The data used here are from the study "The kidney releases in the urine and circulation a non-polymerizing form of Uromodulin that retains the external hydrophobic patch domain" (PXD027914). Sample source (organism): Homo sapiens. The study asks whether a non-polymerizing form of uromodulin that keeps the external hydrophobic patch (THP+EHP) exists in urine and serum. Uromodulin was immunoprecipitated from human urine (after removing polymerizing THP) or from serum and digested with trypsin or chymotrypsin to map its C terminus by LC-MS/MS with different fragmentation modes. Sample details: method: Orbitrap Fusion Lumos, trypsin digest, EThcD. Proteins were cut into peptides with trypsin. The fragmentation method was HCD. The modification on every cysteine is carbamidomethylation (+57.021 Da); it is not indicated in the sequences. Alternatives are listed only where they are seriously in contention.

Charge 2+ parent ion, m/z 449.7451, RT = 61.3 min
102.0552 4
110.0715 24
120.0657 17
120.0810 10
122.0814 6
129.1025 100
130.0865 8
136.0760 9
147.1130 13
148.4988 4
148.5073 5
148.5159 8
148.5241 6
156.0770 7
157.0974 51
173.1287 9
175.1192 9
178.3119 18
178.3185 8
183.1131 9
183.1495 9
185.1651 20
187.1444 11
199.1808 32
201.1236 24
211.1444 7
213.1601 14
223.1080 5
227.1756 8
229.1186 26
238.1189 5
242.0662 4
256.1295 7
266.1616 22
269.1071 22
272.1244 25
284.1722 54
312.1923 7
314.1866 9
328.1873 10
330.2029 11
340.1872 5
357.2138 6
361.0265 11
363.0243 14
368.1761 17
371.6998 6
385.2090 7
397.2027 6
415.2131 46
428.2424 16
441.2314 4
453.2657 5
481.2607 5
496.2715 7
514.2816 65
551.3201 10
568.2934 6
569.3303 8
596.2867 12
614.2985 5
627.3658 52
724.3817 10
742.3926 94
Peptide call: (+43.01)-LDIVMHK
How sure: 85%
Close rivals: none found
Modified residues: carbamylation on the N-terminus
Chemical formula: C39H67N11O11S
Precursor error: +1.6 ppm
Matched intensity: 70%
Bonds covered: 6 of 6
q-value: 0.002
Protein: Olfactomedin-4 (OLFM4, Q6UX06)
Location: 467-473
Taxon: Homo sapiens
Neutral mass: 897.476 Da
Order not fixed by the main ion series: none
Peak labels:
102.0552 4 ?
110.0715 24 H immonium
120.0657 17 ?
120.0810 10 ?
122.0814 6 ?
129.1025 100 a1
130.0865 8 y1-NH3
136.0760 9 ?
147.1130 13 y1
148.4988 4 ?
148.5073 5 ?
148.5159 8 ?
148.5241 6 ?
156.0770 7 ?
157.0974 51 b1
173.1287 9 ?
175.1192 9 ?
178.3119 18 ?
178.3185 8 ?
183.1131 9 ?
183.1495 9 ?
185.1651 20 int. IV-CO
187.1444 11 ?
199.1808 32 ?
201.1236 24 int. DI-CO
211.1444 7 ?
213.1601 14 int. IV
223.1080 5 ?
227.1756 8 ?
229.1186 26 int. DI
238.1189 5 ?
242.0662 4 ?
256.1295 7 ?
266.1616 22 y2-H2O
269.1071 22 int. MH
272.1244 25 b2
284.1722 54 y2
312.1923 7 ?
314.1866 9 y5 2+
328.1873 10 int. DIV
330.2029 11 ?
340.1872 5 ?
357.2138 6 a3
361.0265 11 ?
363.0243 14 ?
368.1761 17 int. VMH
371.6998 6 y6 2+
385.2090 7 b3
397.2027 6 y3-H2O
415.2131 46 y3
428.2424 16 ?
441.2314 4 precursor-NH3 2+
453.2657 5 ?
481.2607 5 int. IVMH
496.2715 7 y4-H2O
514.2816 65 y4
551.3201 10 ?
568.2934 6 ?
569.3303 8 ?
596.2867 12 ?
614.2985 5 ?
627.3658 52 y5
724.3817 10 y6-H2O
742.3926 94 y6